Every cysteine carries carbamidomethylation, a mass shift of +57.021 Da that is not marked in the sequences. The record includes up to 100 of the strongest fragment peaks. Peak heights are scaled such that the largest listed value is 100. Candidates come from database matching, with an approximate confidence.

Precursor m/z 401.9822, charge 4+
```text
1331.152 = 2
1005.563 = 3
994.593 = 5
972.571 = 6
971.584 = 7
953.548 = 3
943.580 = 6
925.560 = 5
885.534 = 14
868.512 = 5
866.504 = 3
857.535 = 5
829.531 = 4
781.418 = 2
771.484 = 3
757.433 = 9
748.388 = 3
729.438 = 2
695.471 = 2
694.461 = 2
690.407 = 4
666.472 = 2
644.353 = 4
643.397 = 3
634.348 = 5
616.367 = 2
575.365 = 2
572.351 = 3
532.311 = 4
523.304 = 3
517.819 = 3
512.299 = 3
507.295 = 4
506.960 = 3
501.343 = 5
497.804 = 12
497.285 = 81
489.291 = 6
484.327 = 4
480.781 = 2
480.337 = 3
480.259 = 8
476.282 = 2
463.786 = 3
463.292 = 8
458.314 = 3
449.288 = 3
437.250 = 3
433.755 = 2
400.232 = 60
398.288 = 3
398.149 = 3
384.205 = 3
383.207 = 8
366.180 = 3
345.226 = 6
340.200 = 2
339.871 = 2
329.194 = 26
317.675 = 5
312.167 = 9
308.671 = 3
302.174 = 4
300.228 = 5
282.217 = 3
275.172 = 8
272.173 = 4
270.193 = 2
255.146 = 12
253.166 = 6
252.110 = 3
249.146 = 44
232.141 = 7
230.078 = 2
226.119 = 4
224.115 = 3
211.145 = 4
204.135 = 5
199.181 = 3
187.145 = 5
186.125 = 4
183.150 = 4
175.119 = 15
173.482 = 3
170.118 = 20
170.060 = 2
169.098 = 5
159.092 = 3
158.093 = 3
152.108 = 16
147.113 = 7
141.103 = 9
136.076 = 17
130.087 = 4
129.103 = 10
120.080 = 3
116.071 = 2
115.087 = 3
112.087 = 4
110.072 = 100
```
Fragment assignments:
175.119  y1
272.173  y2
329.194  y3
400.232  y4
497.285  y5
249.146  y5^2
634.348  y6
317.675  y6^2
748.388  y7
484.327  b3
694.461  b5
857.535  b6
158.093  y1-NH3
255.146  y2-NH3
312.167  y3-NH3
383.207  y4-NH3
480.259  y5-NH3
366.180  y7-NH3^2
187.145  a1
300.228  a2
666.472  a5
829.531  a6
141.103  internal PA-CO
169.098  internal PA
183.150  internal PL-CO
211.145  internal PL
224.115  internal NH-CO
226.119  internal PAG
252.110  internal NH
270.193  internal LR
110.072  immonium H
112.087  immonium R-NH3
136.076  immonium Y
Putative peptide: K[+86.0368]LRPLYNHPAGPR, 65% or other, 35%
Precursor neutral mass: 1603.900 Da

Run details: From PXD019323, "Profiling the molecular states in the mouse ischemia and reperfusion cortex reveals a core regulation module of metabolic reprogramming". This sample is of Mus musculus origin. The study examines how lactate accumulating during the ischemia stage of ischemic stroke affects brain injury through protein lysine lactylation. Label-free proteome and lactylproteome profiling compared mouse ischemic cortex from sham mice, mice after 6 h ischemia, and mice after 1.5 h ischemia plus 24 h reperfusion, with three replicates per group. Cleavage enzyme: trypsin. Fragmentation was carried out by HCD, with Q Exactive Plus as the instrument.